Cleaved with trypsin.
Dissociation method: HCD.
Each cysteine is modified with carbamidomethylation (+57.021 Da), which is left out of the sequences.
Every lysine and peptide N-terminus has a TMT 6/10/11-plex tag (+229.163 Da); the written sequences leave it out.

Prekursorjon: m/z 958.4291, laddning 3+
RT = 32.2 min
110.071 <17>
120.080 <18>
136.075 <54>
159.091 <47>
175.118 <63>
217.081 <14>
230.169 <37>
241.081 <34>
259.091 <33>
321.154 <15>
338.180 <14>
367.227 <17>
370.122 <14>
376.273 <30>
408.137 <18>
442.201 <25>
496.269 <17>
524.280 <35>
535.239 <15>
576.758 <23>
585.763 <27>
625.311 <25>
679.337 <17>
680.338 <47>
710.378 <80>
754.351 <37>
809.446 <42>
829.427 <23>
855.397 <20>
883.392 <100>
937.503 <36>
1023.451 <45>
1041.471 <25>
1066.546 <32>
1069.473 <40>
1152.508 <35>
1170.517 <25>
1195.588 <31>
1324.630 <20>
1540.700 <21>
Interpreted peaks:
ion	m/z
y1	175.118
y2	338.180
y4	524.280
y6	710.378
y7	809.446
y8	937.503
y9	1066.546
y10	1195.588
y11	1324.630
y13	1540.700
b1	367.227
b2	496.269
b3	625.311
b4	754.351
b5	883.392
b5++	442.201
b6	1069.473
b6++	535.239
b7	1170.517
b7++	585.763
y2-NH3	321.154
b7-H2O	1152.508
b7-H2O++	576.758
a5	855.397
a6	1041.471
internal SE	217.081
internal EE-H2O	241.081
internal EE	259.091
H immonium	110.071
Y immonium	136.075
W immonium	159.091
whole tag	230.169
Proposed sequence: HEEEEWTYSEEEEQVSVSVYR (prob. 0.99)
Mods: only the fixed ones
Formula: C122[13C]4H182N29[15N]O47
Calculated monoisotopic mass: 2872.2878 Da
Precursor error: -7.8 ppm
Matched intensity: 83%
Cleavages seen: 17 of 20
Neutral mass: 2872.265 Da
Order taken from the database: S9-E10, S16-V17, S18-V19